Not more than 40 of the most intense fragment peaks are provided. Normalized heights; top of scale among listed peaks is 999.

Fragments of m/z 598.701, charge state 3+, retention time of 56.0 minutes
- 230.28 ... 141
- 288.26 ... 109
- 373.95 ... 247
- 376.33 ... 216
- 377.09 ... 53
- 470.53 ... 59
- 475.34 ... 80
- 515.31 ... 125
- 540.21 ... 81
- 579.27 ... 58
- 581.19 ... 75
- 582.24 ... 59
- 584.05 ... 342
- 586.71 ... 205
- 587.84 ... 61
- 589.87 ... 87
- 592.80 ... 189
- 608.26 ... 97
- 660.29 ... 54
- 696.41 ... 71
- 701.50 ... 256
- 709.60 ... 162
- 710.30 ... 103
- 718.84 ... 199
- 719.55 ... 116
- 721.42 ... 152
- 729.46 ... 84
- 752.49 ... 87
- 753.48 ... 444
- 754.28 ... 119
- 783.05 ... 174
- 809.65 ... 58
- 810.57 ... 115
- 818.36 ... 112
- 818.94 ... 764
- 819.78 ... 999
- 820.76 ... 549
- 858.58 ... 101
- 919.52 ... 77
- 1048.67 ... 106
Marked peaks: [(376.33, "y1 +K[+229.1629]"), (373.95, "y4(2+) +TIR"), (608.26, "b3 +[+229.1629]-YSQ"), (721.42, "b4 +L"), (919.52, "b6 +VV"), (1048.67, "b7 +E"), (710.30, "b10(2+) +TIR"), (729.46, "y4-NH3"), (858.58, "y5-NH3"), (592.80, "prec-H2O(3+)")]
Candidate: [+229.1629]-YSQLVVETIRK[+229.1629]
Reliability: 99%
Theoretical neutral mass: 1793.0817 Da; Intensity explained: 19%; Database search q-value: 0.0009; From protein: H1.10 linker histone (H1f10, A0A991ENW0); Location: 98-108; Residues the ladder does not order: Y1-Q3, T8-R10

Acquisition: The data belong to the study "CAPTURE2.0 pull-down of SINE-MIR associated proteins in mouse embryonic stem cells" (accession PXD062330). Sample organism: Mus musculus. The sample: strain: embryonic stem cells; material: cells; extract: CAPTURE2.0 biotin pull-down (biotinylated dCas9 with MIR-targeting sgRNAs). The sample was digested using trypsin. Instrument: Orbitrap Eclipse, CID. Fragment masses are of low resolution, good to about 0.5 m/z.